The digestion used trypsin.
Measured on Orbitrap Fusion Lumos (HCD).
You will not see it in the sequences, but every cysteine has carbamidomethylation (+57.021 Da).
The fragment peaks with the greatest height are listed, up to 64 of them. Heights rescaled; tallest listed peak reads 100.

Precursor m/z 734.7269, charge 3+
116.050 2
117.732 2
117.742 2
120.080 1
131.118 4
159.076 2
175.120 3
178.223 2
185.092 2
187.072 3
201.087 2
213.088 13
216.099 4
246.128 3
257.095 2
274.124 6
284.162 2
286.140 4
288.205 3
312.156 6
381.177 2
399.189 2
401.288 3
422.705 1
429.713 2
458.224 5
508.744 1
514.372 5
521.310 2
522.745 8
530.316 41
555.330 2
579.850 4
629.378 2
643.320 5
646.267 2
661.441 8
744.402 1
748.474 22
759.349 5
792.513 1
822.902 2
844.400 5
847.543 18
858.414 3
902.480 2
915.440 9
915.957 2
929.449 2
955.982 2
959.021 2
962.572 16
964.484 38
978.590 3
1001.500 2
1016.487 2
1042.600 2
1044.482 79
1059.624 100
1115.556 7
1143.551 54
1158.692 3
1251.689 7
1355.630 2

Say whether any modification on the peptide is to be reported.
Nope.

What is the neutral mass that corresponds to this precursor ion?
2201.159 Da, from (m/z − 1.00728) × 3.

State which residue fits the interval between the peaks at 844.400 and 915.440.
The separation is 71.040, consistent with alanine (A) at residue mass 71.037.

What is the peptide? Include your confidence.
DAVLRCEAEVPDVSFLLLR
Assignment confidence: 99%

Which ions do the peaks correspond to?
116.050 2 unknown
117.732 2 unknown
117.742 2 unknown
120.080 1 immonium F
131.118 4 unknown
159.076 2 a2
175.120 3 y1
178.223 2 unknown
185.092 2 int(PD-CO)
187.072 3 b2
201.087 2 int(EA)
213.088 13 int(PD)
216.099 4 unknown
246.128 3 unknown
257.095 2 unknown
274.124 6 unknown
284.162 2 unknown
286.140 4 b3
288.205 3 y2
312.156 6 int(VPD)
381.177 2 unknown
399.189 2 int(PDVS)
401.288 3 y3
422.705 1 b7²⁺
429.713 2 unknown
458.224 5 b8²⁺
508.744 1 unknown
514.372 5 y4
521.310 2 y9-H2O²⁺
522.745 8 b9²⁺
530.316 41 y9²⁺
555.330 2 b5
579.850 4 y10²⁺
629.378 2 unknown
643.320 5 unknown
646.267 2 unknown
661.441 8 y5
744.402 1 unknown
748.474 22 y6
759.349 5 unknown
792.513 1 unknown
822.902 2 unknown
844.400 5 b7
847.543 18 y7
858.414 3 unknown
902.480 2 y15²⁺
915.440 9 b8
915.957 2 unknown
929.449 2 unknown
955.982 2 unknown
959.021 2 y16²⁺
962.572 16 y8
964.484 38 unknown
978.590 3 unknown
1001.500 2 unknown
1016.487 2 a9
1042.600 2 y9-NH3
1044.482 79 b9
1059.624 100 y9
1115.556 7 a10
1143.551 54 b10
1158.692 3 y10
1251.689 7 unknown
1355.630 2 b12

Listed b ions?
b2, b3, b5, b7, b8, b9, b10 and b12.

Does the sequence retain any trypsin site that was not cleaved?
The peptide has 1, after R5.